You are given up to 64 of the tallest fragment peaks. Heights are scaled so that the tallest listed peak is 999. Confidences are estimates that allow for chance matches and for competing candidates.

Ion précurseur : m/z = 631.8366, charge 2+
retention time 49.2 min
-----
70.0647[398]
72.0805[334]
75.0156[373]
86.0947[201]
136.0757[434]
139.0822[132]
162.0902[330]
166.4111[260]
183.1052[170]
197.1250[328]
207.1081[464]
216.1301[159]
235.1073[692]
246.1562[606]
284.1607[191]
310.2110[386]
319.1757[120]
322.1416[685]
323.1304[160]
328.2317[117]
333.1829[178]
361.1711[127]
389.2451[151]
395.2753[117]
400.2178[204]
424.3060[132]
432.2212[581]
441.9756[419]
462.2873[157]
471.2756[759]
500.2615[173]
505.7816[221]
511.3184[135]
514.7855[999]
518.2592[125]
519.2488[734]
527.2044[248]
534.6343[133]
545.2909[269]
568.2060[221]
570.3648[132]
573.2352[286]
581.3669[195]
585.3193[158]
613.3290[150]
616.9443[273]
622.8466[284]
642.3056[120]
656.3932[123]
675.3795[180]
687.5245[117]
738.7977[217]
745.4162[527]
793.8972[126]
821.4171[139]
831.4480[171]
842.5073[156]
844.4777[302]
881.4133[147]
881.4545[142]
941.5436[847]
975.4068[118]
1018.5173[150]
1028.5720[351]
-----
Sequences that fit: {"YASPVLLSADAR": "probable"}
Modifications: none; Molecular formula: C56H91N15O18; Matched intensity: 56%; Backbone bonds with an ion: 7 of 11; Protein match: Heat shock 70 kDa protein 15 (L484_026175, W9R6E1); Stretches of unproven order: Y1-A2, A9-D10, A11-R12
Assignments: y2 246.1562; y4 432.2212; y5 519.2488; y7 745.4162; y8 844.4777; y9 941.5436; y9^2+ 471.2756; y10 1028.5720; y10^2+ 514.7855; b2 235.1073; b3 322.1416; b5 518.2592; b8 831.4480; y10-H2O^2+ 505.7816; b6-H2O 613.3290; precursor-H2O^2+ 622.8466; internal SPV 284.1607; internal PVL 310.2110; internal PVLLSA 581.3669; imm(P) 70.0647; imm(V) 72.0805; imm(L/I) 86.0947; imm(Y) 136.0757

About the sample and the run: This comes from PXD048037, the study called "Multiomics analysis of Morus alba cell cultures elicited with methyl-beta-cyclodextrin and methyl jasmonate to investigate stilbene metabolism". The sample under study is from Morus alba. Conditions of this sample: material: suspension culture cells; extract: total protein, phenol extraction, tryptic digest; time: 72 h. Peptides were generated by digestion with trypsin. Instrument: 6550 iFunnel Q-TOF LC/MS (fragmentation by CID).